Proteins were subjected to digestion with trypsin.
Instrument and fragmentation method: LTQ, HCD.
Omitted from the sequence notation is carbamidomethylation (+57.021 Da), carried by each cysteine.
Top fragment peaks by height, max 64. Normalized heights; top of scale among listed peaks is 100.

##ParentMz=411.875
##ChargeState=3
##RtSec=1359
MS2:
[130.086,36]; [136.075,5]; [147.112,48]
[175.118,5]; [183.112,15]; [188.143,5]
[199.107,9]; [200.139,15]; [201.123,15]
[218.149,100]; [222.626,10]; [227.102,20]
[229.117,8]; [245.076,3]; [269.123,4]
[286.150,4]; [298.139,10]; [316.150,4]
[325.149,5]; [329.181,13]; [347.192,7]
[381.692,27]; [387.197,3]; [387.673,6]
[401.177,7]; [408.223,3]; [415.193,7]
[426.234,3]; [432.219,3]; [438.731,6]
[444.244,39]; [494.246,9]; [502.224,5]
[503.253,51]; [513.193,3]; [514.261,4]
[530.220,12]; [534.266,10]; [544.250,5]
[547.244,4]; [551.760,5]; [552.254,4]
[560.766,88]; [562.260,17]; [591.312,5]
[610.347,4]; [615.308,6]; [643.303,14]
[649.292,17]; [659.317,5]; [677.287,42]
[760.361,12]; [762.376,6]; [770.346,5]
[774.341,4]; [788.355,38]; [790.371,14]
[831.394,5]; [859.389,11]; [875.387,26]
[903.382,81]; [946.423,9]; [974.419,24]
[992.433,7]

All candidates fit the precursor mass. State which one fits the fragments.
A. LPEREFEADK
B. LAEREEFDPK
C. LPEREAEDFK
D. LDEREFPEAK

Answer: D (LDEREFPEAK). b and y ions matched to peaks: 3 for A, 3 for B, 3 for C and 14 for D.

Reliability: 99%
Labelled peaks: 147.112 y1 +K | 218.149 y2 +A | 347.192 y3 +E | 444.244 y4 +P | 222.626 y4 2+ | 591.312 y5 +F | 438.731 y7 2+ +RE | 503.253 y8 2+ +E | 560.766 y9 2+ +D | 229.117 b2 +LD | 514.261 b4 +ER | 643.303 b5 +E | 790.371 b6 +F | 544.250 b9 2+ +PEA | 130.086 y1-NH3 | 200.139 y2-H2O | 329.181 y3-H2O | 426.234 y4-H2O | 494.246 y8-H2O 2+ | 551.760 y9-H2O 2+ | 552.254 y9-NH3 2+ | 201.123 a2 | 615.308 a5 | 762.376 a6 | 199.107 internal PE-CO | 227.102 internal PE | 245.076 internal DE | 286.150 internal ER | 298.139 internal PEA | 401.177 internal DER | 415.193 internal ERE | 530.220 internal DERE | 562.260 internal EREF